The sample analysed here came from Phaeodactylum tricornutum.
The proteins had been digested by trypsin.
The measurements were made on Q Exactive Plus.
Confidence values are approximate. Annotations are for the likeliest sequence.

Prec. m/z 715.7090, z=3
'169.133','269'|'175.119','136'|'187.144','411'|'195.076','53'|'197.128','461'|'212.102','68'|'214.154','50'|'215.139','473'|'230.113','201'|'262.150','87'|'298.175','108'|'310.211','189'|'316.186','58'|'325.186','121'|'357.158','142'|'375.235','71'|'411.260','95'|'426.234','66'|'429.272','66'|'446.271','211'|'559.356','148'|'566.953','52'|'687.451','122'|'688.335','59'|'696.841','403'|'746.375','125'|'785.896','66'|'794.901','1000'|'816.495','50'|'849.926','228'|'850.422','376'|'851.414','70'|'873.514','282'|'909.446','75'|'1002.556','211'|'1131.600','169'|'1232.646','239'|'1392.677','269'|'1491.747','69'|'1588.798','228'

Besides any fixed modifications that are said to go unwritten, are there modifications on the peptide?
Yes. What should be reported: carbamidomethylation on C8.

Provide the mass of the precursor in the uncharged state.
Taking the proton mass 1.00728 off the m/z and then multiplying by 3 gives 2144.105 Da.

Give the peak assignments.
175.119 is y1, 262.150 is y2, 375.235 is y3, 446.271 is y4, 559.356 is y5, 687.451 is y6, 816.495 is y7, 873.514 is y8, 1002.556 is y9, 1131.600 is y10, 1232.646 is y11, 1392.677 is y12, 696.841 is y12++, 1491.747 is y13, 746.375 is y13++, 1588.798 is y14, 794.901 is y14++, 215.139 is b2, 429.272 is b4, 688.335 is y12-NH3++, 785.896 is y14-H2O++, 849.926 is y15-H2O++, 197.128 is b2-H2O, 310.211 is b3-H2O, 411.260 is b4-H2O, 187.144 is a2, 212.102 is TQ-H2O internal, 230.113 is TQ internal, 298.175 is TLT-H2O internal, 316.186 is TLT internal, 325.186 is QPV internal, 357.158 is PVC(+57.02) internal, 426.234 is TQPV internal, 850.422 is y15-H2O++ iso1

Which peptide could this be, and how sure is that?
- ITLTQPVC(+57.02)TEEGEKIALSR | strong, 90%